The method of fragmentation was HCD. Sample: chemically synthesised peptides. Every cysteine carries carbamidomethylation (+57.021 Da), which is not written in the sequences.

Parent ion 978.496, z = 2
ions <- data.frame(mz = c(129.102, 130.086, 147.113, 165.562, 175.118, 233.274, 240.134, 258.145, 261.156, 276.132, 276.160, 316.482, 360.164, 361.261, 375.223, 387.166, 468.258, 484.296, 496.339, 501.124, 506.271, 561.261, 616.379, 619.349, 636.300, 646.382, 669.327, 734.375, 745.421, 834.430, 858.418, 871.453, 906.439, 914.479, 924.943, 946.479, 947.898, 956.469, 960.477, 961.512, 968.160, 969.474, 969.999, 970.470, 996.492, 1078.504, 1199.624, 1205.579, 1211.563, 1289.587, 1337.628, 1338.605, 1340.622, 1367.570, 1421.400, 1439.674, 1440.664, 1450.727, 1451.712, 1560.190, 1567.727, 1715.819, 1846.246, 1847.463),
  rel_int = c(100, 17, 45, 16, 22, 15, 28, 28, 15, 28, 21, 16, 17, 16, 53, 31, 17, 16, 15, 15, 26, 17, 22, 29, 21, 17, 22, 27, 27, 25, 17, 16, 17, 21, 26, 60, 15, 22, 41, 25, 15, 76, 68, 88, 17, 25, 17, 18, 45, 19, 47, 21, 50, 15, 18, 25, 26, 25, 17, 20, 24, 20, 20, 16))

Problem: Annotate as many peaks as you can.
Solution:
| m/z | ion |
|---|---|
| 129.10 | y1-18 |
| 969.47 | precursor-18^2 |
| 970.00 | precursor-17^2 |
| 375.22 | y3 |
| 1340.62 | y11 |
| 1337.63 | b11 |
| 147.11 | y1 |
| 1211.56 | y10 |
| 619.35 | y5 |
| 258.15 | y2-18 |
| 276.13 | int. FQ |
| 745.42 | b6 |
| 734.38 | y6 |
| 506.27 | y4 |
| 1439.67 | y12 |
| 1450.73 | b12 |
| 1567.73 | y13 |
| 669.33 | b11^2 |
| 616.38 | b5 |
| 276.16 | y2 |
| 1205.58 | b10-17 |
| 130.09 | y1-17 |
| 361.26 | a3 |

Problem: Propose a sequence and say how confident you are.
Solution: KLFQVESQFDDLMVEK
Certainty: 0.99

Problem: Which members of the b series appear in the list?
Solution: b5, b6, b11 and b12.

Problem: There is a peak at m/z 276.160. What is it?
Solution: Identity of m/z 276.160: y2 - the last 2 residues (EK), charge 1+.

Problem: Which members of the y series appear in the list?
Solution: y1, y2, y3, y4, y5, y6, y10, y11, y12 and y13.